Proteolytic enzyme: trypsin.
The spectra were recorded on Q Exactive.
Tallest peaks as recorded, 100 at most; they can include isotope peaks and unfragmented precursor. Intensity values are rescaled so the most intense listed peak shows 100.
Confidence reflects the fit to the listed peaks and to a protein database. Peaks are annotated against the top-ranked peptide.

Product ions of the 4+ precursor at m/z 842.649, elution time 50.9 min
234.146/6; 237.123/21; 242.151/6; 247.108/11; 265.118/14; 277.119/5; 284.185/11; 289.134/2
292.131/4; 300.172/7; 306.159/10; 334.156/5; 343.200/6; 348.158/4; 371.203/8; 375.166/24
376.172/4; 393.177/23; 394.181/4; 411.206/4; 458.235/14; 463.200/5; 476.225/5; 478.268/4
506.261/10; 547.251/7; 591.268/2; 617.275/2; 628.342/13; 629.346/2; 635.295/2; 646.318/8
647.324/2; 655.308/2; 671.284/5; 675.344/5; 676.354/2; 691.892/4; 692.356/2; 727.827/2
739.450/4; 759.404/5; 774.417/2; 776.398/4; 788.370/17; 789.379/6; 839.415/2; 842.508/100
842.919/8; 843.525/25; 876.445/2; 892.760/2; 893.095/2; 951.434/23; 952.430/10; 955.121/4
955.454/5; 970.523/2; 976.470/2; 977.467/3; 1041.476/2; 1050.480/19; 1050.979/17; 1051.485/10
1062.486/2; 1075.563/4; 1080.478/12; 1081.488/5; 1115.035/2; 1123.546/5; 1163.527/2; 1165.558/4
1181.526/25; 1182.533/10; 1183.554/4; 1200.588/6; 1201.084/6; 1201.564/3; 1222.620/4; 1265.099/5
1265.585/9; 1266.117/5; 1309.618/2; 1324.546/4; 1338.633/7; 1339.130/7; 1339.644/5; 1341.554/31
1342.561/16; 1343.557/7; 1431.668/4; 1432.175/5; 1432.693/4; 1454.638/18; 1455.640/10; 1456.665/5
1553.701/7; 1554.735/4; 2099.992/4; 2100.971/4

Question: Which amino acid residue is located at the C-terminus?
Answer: Lysine (K).

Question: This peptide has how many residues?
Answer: The peptide has 28 residues.

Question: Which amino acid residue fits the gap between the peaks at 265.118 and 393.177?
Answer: The observed gap, 128.059, agrees with the residue mass of glutamine (Q), 128.059.

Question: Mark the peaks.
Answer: {"234.146": "y2 +SK", "371.203": "y3 +H", "458.235": "y4 +S", "628.342": "y6 +GL", "788.370": "y7 +C(+57.02)", "951.434": "y8 +Y", "476.225": "y8++", "1080.478": "y9 +E", "1181.526": "y10 +T", "591.268": "y10++", "1341.554": "y11 +C(+57.02)", "671.284": "y11++", "1454.638": "y12 +L", "727.827": "y12++", "1553.701": "y13 +V", "1050.480": "y18++", "1200.588": "y21++ +ATK", "1265.099": "y22++ +E", "1338.633": "y23++ +F", "892.760": "y23+++", "1431.668": "y24++ +W", "265.118": "b2 +YT", "393.177": "b3 +Q", "506.261": "b4 +I", "839.415": "b6 +WF", "306.159": "y6-NH3++", "1062.486": "y9-H2O", "1163.527": "y10-H2O", "1324.546": "y11-NH3", "1041.476": "y18-H2O++", "247.108": "b2-H2O", "375.166": "b3-H2O", "237.123": "a2", "478.268": "a4", "242.151": "int. QI", "277.119": "int. FE", "292.131": "int. YQ", "300.172": "int. IW", "334.156": "int. WF", "343.200": "int. TQI", "348.158": "int. FEA", "463.200": "int. WFE", "547.251": "int. PGTYQ", "646.318": "int. PGTYQV", "376.172": "b3-H2O isotope", "394.181": "b3 isotope", "629.346": "y6 isotope", "647.324": "int. PGTYQV isotope", "789.379": "y7 isotope", "893.095": "y23+++ isotope", "952.430": "y8 isotope", "1050.979": "y18++ isotope", "1051.485": "y18++ 2nd isotope", "1081.488": "y9 isotope", "1182.533": "y10 isotope", "1201.084": "y21++ isotope", "1339.130": "y23++ isotope", "1342.561": "y11 isotope", "1343.557": "y11 2nd isotope", "1432.175": "y24++ isotope", "1455.640": "y12 isotope"}

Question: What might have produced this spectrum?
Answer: YTQIWFEATKPGTYQVLC(+57.02)TEYC(+57.02)GLSHSK
How sure: 99%

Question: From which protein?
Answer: cytochrome-c oxidase (coxB, Q1CZF2), residues 165 to 192.